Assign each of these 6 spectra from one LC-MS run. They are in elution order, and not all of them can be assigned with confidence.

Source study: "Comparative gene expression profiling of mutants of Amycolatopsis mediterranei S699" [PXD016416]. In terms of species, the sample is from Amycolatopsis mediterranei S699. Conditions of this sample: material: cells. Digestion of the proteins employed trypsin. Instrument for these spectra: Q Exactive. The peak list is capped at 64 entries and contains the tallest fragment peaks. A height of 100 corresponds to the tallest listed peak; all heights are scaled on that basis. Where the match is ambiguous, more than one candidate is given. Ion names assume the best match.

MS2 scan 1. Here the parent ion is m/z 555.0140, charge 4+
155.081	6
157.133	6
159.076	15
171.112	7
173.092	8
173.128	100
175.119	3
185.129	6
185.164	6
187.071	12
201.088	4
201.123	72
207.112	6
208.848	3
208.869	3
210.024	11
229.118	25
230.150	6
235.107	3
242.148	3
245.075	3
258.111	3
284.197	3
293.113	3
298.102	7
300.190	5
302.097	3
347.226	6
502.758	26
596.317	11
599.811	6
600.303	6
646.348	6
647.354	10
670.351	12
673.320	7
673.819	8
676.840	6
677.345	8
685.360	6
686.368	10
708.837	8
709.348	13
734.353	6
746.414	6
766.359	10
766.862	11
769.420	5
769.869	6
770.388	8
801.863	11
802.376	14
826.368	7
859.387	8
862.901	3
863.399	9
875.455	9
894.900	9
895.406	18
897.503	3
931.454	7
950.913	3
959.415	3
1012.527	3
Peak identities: 347.226 (y3), 670.351 (y6), 769.420 (y7), 897.503 (y8), 1012.527 (y9), 599.811 (y11^2), 673.320 (y12^2), 708.837 (y13^2), 766.359 (y14^2), 801.863 (y15^2), 859.387 (y16^2), 894.900 (y17^2), 959.415 (y18^2), 201.123 (b2), 300.190 (b3), 676.840 (y13-CH4SO^2), 734.353 (y14-CH4SO^2), 769.869 (y15-CH4SO^2), 862.901 (y17-CH4SO^2), 950.913 (y18-NH3^2), 173.128 (a2), 159.076 (int. AD-CO), 187.071 (int. AD), 229.118 (int. VE), 302.097 (int. DAD), 673.819 (y12^2+i), 677.345 (y13-CH4SO^2+i), 766.862 (y14^2+i), 895.406 (y17^2+i)
Leading candidate: SLVEADADAM(ox)DADKVGHETVK
Match probability: 0.99
Monoisotopic mass: 2216.0267 Da | Bonds covered: 14 of 20 | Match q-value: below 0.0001

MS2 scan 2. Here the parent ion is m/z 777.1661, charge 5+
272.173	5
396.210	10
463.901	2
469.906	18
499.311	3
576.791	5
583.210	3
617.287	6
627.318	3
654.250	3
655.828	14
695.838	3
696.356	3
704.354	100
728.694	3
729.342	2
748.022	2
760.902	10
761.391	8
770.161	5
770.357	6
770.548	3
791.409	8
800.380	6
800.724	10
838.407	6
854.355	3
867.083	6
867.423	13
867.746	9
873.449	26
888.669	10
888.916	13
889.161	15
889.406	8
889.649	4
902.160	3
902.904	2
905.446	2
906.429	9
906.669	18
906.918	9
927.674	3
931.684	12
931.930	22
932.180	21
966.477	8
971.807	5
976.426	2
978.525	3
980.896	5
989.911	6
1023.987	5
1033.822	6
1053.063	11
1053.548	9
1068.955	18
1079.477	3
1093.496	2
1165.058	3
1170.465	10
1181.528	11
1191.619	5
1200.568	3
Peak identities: 272.173 (y2), 499.311 (y4), 791.409 (y6), 396.210 (y6^2), 906.429 (y7), 576.791 (y9^2), 627.318 (y10^2), 655.828 (y11^2), 704.354 (y12^2), 469.906 (y12^3), 760.902 (y13^2), 873.449 (y15^2), 966.477 (y17^2), 1023.987 (y18^2), 728.694 (y19^3), 800.380 (y22^3), 867.083 (y24^3), 1170.465 (b12), 1068.955 (b22^2), 1181.528 (b24^2), 889.406 (y7-NH3), 695.838 (y12-NH3^2), 867.423 (y24^3+i)
Leading candidate: GTTASNDHGEAEISLASGHDGEPQLPGTFVDYEARPR
Match probability: 0.90
Monoisotopic mass: 3880.7889 Da | Bonds covered: 16 of 36 | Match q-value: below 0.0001

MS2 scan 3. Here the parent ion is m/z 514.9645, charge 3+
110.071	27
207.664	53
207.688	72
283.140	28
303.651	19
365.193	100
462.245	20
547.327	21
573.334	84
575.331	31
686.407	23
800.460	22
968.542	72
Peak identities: 573.334 (y5), 800.460 (y7), 968.542 (y9), 365.193 (b3), 462.245 (b4), 575.331 (b5), 283.140 (int. PAN), 110.071 (immonium H)
Leading candidate: HLNPLPANLGDILR
Match probability: 0.90
Monoisotopic mass: 1541.8678 Da | Bonds covered: 5 of 13 | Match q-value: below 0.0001

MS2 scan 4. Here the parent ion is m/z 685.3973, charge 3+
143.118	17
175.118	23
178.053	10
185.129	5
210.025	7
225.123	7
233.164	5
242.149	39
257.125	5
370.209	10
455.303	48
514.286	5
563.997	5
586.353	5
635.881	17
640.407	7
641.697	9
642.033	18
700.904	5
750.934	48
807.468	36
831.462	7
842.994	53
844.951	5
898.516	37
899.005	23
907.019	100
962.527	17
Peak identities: 175.118 (y1), 640.407 (y6), 455.303 (y8^2), 586.353 (y10^2), 635.881 (y11^2), 750.934 (y13^2), 807.468 (y14^2), 842.994 (y15^2), 907.019 (y16^2), 242.149 (b2), 370.209 (b3), 898.516 (y16-NH3^2), 962.527 (y17-NH3^2), 225.123 (b2-NH3), 185.129 (int. AI), 257.125 (int. QQ)
Leading candidate: IQQAITEVFDLRPAAIIR
Match probability: 0.99
Monoisotopic mass: 2053.1684 Da | Bonds covered: 9 of 17 | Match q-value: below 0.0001

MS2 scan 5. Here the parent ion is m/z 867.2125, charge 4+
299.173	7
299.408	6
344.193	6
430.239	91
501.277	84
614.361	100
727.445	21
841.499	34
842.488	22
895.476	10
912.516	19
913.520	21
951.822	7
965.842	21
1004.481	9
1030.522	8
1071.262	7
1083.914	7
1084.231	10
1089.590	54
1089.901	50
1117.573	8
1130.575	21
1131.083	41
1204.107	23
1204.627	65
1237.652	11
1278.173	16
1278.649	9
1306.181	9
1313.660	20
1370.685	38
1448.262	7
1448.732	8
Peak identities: 430.239 (y4), 501.277 (y5), 614.361 (y6), 727.445 (y7), 841.499 (y8), 912.516 (y9), 1130.575 (b24^2), 1204.107 (b25^2), 299.173 (y6-NH3^2), 1448.732 (y14-NH3), 913.520 (y9+i), 1131.083 (b24^2+i)
Leading candidate: SLGTNVGGVAHGVLTDRPGVLSGDFFANLLAPGTR
Match probability: 0.60

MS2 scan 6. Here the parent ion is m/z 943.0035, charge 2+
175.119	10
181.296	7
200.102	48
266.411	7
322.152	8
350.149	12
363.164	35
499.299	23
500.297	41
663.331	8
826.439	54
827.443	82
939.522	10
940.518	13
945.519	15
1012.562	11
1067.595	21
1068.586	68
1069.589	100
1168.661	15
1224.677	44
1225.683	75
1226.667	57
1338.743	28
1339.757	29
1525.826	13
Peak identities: 175.119 (y1), 499.299 (y4), 826.439 (y7), 939.522 (y8), 200.102 (b2), 363.164 (b3)
Leading candidate: AQYWLGVGALPTEPVQR
Match probability: 0.90
Monoisotopic mass: 1883.9894 Da | Bonds covered: 6 of 16 | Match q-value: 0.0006